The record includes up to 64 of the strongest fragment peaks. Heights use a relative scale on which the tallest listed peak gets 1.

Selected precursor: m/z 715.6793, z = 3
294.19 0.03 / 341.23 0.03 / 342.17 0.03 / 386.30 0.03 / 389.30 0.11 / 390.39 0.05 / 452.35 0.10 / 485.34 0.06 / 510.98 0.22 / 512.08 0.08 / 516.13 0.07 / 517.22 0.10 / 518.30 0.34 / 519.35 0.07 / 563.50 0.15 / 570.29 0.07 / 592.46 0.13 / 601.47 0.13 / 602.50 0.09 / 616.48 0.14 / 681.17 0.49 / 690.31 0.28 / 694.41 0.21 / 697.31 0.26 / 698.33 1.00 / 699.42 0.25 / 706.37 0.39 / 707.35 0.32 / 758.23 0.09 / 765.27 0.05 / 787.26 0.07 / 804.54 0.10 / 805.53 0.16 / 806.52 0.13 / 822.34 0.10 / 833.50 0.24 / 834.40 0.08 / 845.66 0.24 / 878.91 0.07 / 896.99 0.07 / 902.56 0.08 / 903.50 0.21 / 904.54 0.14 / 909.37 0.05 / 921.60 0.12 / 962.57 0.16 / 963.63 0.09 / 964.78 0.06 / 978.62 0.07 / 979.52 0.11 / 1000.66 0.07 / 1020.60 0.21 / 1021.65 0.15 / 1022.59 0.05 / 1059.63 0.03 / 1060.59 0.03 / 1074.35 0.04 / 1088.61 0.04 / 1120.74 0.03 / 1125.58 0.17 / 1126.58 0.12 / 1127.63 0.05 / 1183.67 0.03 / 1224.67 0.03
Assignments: 389.30 = y3, 518.30 = y4, 833.50 = y7, 962.57 = y8, 1125.58 = y9, 563.50 = y9^2, 1224.67 = y10, 822.34 = b7, 921.60 = b8, 1020.60 = b9, 510.98 = b9^2, 1183.67 = b10, 592.46 = b10^2, 758.23 = b13^2, 878.91 = b15^2, 903.50 = b8-18, 805.53 = b14-18^2 or b7-17, 519.35 = y4 13C, 834.40 = y7 13C, 904.54 = b8-18 13C, 963.63 = y8 13C, 1021.65 = b9 13C, 1126.58 = y9 13C
Top hit: (+57.02)-IYNTEGSVVYEDSLELEK (0.25); IYNTE(+57.02)GSVVYEDSLELEK (0.10)

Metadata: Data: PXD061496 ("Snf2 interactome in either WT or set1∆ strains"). Sample species: Saccharomyces cerevisiae. Digestion was done with trypsin. Spectrometer: Orbitrap Fusion. Fragment m/z values are accurate only to about 0.5.